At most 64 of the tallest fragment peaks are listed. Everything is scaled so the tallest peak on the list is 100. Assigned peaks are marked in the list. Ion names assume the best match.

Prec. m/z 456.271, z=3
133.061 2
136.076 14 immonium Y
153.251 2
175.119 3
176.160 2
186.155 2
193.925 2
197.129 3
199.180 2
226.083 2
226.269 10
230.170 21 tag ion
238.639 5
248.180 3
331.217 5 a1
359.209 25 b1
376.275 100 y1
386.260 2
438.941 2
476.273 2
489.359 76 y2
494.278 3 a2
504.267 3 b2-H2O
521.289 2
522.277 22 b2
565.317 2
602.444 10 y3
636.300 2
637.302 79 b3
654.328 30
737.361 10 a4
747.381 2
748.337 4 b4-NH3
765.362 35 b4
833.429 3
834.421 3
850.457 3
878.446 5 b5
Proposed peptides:
1. [TMT6plex]-EYDQLLK[TMT6plex] [very high, 99%]
PTMs: a TMT 6/10/11-plex tag on the N-terminus and a TMT 6/10/11-plex tag on K7; Molecular formula: C57[13C]8H105N11[15N]2O18; Bond coverage: 6 of 6; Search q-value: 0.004; Species: Homo sapiens; Precursor neutral mass: 1365.791 Da; Order not shown by the fragments: none

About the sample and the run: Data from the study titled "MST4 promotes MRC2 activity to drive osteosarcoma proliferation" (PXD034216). The material is from Homo sapiens. Conditions of this sample: strain: SaOS-2; material: osteosarcoma cells; tmt mix: MST4 overexpression and empty vector control, three replicates each. The proteins were cleaved with trypsin. Run on Orbitrap Fusion, fragmented with HCD.